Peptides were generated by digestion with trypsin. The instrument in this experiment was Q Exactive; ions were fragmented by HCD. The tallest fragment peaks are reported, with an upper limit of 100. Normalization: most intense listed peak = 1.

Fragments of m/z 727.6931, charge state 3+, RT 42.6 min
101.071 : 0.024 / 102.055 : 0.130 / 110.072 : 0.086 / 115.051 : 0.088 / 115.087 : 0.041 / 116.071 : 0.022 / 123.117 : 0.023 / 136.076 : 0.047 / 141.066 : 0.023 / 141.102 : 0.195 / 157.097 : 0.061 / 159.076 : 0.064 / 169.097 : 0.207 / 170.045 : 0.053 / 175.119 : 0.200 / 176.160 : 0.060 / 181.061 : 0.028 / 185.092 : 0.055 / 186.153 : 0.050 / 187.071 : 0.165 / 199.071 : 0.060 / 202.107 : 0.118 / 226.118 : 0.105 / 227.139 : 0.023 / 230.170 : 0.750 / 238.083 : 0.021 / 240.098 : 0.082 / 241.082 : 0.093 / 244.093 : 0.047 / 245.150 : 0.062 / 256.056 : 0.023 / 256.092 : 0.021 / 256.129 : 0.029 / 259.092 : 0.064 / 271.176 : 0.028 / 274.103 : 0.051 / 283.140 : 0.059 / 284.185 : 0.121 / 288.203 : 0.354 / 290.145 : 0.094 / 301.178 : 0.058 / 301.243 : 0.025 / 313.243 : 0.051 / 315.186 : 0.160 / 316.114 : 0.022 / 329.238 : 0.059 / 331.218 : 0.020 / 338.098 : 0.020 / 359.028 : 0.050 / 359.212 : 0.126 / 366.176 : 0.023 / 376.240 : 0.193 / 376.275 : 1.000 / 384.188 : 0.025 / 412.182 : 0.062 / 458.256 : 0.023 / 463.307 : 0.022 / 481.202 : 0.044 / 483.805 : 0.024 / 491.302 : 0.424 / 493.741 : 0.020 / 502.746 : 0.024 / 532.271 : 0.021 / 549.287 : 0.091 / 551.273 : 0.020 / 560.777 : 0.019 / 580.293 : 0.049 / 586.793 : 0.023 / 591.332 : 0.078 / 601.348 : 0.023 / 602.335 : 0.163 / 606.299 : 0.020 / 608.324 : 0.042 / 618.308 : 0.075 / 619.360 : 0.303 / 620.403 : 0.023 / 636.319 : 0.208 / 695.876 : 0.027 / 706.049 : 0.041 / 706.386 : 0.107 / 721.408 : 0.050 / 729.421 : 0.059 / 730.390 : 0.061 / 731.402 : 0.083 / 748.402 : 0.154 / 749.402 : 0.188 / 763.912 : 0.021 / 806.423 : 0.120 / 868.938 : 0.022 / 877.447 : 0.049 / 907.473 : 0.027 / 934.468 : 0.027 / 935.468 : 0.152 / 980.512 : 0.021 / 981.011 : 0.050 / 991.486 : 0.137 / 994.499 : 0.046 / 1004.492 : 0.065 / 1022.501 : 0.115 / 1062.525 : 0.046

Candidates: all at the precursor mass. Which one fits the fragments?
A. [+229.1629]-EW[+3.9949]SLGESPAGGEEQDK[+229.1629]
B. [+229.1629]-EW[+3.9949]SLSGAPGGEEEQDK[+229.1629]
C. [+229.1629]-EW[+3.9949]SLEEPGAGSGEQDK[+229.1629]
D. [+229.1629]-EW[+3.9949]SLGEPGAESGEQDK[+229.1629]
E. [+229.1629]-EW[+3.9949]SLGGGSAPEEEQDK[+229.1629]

The answer is A.

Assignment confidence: 90%
Peak labels: y1 376.28, whole tag 230.17, y2 491.30, y3 619.36, b3 636.32, int. PA 169.10, int. PA-28 141.10, b4 749.40, int. GE 187.07, y3-17 602.34, y4 748.40, b6 935.47, y7 991.49, imm(E) 102.06, b1 359.21, b5 806.42, b7 1022.50, int. PAG 226.12, int. EE-18 241.08, b2 549.29, int. GG 115.05, b3-18 618.31, b7-18 1004.49, int. GE-28 159.08, int. EE 259.09, int. PAGGE 412.18, int. SP-28 157.10, y4-18 730.39, int. PAGG 283.14, y3-18^2 301.18, int. SP 185.09, int. GES 274.10, a4 721.41, y9^2 580.29, y5 877.45, int. QD 244.09, a7 994.50, y8 1062.53, a3 608.32, int. SPA 256.13, y6 934.47, a6 907.47, imm(Q) 101.07, y3-18 601.35, int. GEE 316.11, int. GES-18 256.09, a1 331.22